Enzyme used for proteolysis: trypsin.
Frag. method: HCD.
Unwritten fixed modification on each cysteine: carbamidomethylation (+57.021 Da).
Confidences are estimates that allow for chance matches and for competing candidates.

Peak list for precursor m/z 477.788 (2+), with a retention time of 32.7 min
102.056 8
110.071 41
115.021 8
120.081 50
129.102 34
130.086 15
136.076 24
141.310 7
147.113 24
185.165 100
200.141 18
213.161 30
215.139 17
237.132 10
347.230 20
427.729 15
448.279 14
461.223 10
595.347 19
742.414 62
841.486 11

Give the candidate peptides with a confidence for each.
IVFFTTVK (confidence 99%)

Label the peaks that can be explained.
immonium F (120.08), y1-H2O (129.10), y1-NH3 (130.09), y1 (147.11), a2 (185.17), b2 (213.16), y3 (347.23), y4 (448.28), y5 (595.35), y6 (742.41), y7 (841.49)

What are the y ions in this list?
y1, y3, y4, y5, y6 and y7.

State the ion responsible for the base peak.
At m/z 185.165 the ion is a2, which denotes the first 2 residues (IV), charge 1+, minus CO.